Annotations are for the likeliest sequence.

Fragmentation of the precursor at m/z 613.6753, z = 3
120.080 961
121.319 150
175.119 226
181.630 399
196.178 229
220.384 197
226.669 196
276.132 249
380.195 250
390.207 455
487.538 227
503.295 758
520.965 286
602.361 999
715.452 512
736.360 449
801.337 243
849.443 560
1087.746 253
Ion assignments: 175.12 y1; 390.21 y3; 503.30 y4; 602.36 y5; 715.45 y6; 380.20 b3; 736.36 b7; 849.44 b8; 276.13 int FQ; 120.08 Imm-F
Rank 1: EHILAGDIFQIVLSQR
How sure: very high
Not ruled out: none in contention
Elemental formula: C83H135N23O24
Monoisotopic mass: 1838.0050 Da
Share of listed intensity explained: 71%
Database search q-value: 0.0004
Residues the ladder does not order: E1-I3, L4-D7, F9-Q10, S14-Q15

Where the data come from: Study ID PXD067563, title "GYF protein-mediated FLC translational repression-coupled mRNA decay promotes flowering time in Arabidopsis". The sample was taken from Arabidopsis thaliana. Experimental condition: material: seedlings; time: 1 week old; genotype: wild type; treatment: GFP-Trap pull-down; extract: GFP-Trap immunoprecipitate, on-bead digest. Protein digestion was performed with trypsin. Data were collected with HCD fragmentation on Orbitrap Eclipse.